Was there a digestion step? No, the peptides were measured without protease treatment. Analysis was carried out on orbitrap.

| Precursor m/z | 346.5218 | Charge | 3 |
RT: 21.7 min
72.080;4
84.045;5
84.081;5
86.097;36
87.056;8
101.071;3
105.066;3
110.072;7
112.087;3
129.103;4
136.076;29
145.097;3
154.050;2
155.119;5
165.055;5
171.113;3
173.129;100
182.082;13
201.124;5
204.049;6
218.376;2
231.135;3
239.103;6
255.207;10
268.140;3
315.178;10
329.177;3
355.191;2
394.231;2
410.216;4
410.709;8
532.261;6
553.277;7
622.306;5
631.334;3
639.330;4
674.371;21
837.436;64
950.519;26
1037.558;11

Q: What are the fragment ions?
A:
y(1) 182.082
y(2) 239.103
y(5) 553.277
y(6) 2+ 355.191
y(7) 837.436
y(8) 950.519
b(2) 201.124
y(7)-H2O 2+ 410.216
y(7)-NH3 2+ 410.709
a(2) 173.129
prec 1037.558
internal-SRA 315.178
immonium Q-NH3 84.045
immonium L/I 86.097
immonium Q 101.071
immonium R-NH3 112.087
immonium Y 136.076

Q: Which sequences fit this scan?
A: {"SIQRSRAGY": "very high, 99%"}